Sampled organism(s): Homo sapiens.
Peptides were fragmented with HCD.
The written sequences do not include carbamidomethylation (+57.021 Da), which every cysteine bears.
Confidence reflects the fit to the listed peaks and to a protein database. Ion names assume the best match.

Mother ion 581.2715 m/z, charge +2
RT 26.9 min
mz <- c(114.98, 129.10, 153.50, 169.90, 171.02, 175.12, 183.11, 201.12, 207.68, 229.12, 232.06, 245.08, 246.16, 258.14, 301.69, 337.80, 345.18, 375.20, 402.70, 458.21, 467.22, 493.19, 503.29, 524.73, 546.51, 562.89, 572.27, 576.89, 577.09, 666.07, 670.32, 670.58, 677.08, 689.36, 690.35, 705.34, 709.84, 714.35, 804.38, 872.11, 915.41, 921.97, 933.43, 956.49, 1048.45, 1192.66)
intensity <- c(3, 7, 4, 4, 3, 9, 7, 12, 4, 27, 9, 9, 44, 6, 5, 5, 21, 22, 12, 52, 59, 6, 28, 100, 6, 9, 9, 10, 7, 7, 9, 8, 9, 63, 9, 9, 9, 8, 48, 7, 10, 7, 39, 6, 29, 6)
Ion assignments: y1 at 175.12, y2 at 246.16, y3 at 375.20, y4 at 503.29, y6 at 689.36, y6^2+ at 345.18, y7 at 804.38, y7^2+ at 402.70, y8 at 933.43, y8^2+ at 467.22, y9 at 1048.45, y9^2+ at 524.73, b2 at 229.12, y8-18 at 915.41, y8-18^2+ at 458.21, a2 at 201.12, precursor-18^2+ at 572.27, internal-DE at 245.08, internal-EK at 258.14
Top candidate: LDEDGEKEAR (prob. 99%)
Chemical formula: C46H76N14O21 | Precursor mass error: -2.1 ppm | Bond coverage: 8 of 9 | Protein: Alpha-2-macroglobulin receptor-associated protein (LRPAP1, P30533) | Measured neutral mass: 1160.528 Da | Residues whose order the peaks leave open: G5-E6